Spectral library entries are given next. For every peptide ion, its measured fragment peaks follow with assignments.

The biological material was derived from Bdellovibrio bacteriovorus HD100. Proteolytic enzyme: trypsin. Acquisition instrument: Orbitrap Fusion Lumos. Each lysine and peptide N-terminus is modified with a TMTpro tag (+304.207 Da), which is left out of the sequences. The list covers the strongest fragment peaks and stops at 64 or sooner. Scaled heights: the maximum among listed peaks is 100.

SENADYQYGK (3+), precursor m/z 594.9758
136.076 | 65.3 = Y immonium
226.817 | 34.4
226.833 | 10.3
230.171 | 4.6
233.181 | 3.6
247.108 | 4.9
251.102 | 10.9
275.104 | 4.3
285.010 | 7.9
292.130 | 8.6 = internal YQ
299.063 | 6.6
305.215 | 7.3 = tag ion
318.170 | 4.4
322.172 | 2.8
353.688 | 4.7
355.070 | 11.4
357.067 | 11.7
388.290 | 4.9
391.230 | 8.1
392.246 | 12.0 = b1+
402.688 | 2.0
411.203 | 3.2
431.094 | 2.1
451.320 | 24.7 = y1+
464.743 | 2.9
495.783 | 2.0
507.340 | 3.8
508.341 | 84.6 = y2+
519.318 | 3.1
521.290 | 18.9 = b2+
548.374 | 4.4
552.371 | 2.6
609.390 | 7.4
633.366 | 2.6
635.331 | 30.4 = b3+
671.405 | 45.9 = y3+
677.409 | 2.6
678.377 | 3.6 = a4+
704.383 | 2.0
706.368 | 13.7 = b4+
735.874 | 2.1
745.501 | 3.0
762.414 | 4.7
782.439 | 12.8 = y4-NH3+
791.654 | 2.0
799.464 | 5.7 = y4+
804.373 | 4.7 = b5-NH3+
820.394 | 5.6
821.397 | 100.0 = b5+
877.434 | 9.1
956.466 | 5.1 = a6+
984.462 | 11.0 = b6+
1001.499 | 2.1
1031.578 | 10.2
1033.576 | 10.7
1112.521 | 3.4 = b7+
1155.827 | 2.8
1738.005 | 2.3
Match confidence: 99%

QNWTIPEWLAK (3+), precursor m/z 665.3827
136.075 | 10.3
226.822 | 100.0
227.102 | 15.7
230.169 | 6.7
233.129 | 4.6
257.645 | 4.6
268.763 | 5.2
305.214 | 7.0 = tag ion
371.190 | 5.4
413.181 | 10.9 = internal PEW
433.271 | 6.2 = b1+
451.318 | 32.7 = y1+
522.355 | 32.7 = y2+
547.311 | 5.9 = b2+
548.369 | 37.4
618.912 | 5.2
635.435 | 6.5 = y3+
656.356 | 8.5
687.375 | 13.5
733.395 | 9.7 = b3+
745.349 | 9.5
769.441 | 5.6
770.442 | 7.0
782.176 | 5.6
784.298 | 4.9
803.451 | 7.9
816.429 | 9.9 = b4-H2O+
834.442 | 17.8 = b4+
947.523 | 7.2 = b5+
Match confidence: 99%

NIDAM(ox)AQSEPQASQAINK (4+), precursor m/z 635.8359
209.653 | 12.2
226.119 | 31.8
226.811 | 22.5
226.827 | 100.0
230.170 | 18.9
283.138 | 8.7
287.136 | 9.7 = internal AQS
297.157 | 20.5 = internal PQA
305.214 | 19.2 = tag ion
308.209 | 8.0
324.187 | 16.2
337.150 | 9.7
337.423 | 8.7
359.705 | 18.3
366.176 | 11.1
378.224 | 12.1
388.289 | 22.1
392.163 | 9.9
419.259 | 14.3 = b1+
433.224 | 27.5
439.275 | 10.6 = y5++
445.780 | 41.4
451.319 | 63.4 = y1+
468.745 | 10.1
471.278 | 12.5
532.341 | 19.6 = b2+
542.807 | 9.0
548.337 | 15.3 = y2-NH3+
564.361 | 9.5
565.362 | 82.0 = y2+
583.284 | 11.9 = internal PQASQA
630.346 | 17.6 = b3-NH3+
647.367 | 45.6 = b3+
678.447 | 34.8 = y3+
697.457 | 19.6
718.405 | 66.8 = b4+
749.485 | 22.4 = y4+
865.442 | 24.1 = b5+
866.947 | 12.0
872.942 | 23.3
874.456 | 24.5
875.455 | 48.9
875.959 | 60.6
936.488 | 12.3
937.479 | 13.4
1015.454 | 14.7
1280.614 | 16.2 = b9+
1698.979 | 10.2
1966.040 | 8.6
2177.115 | 10.2
Match confidence: 99%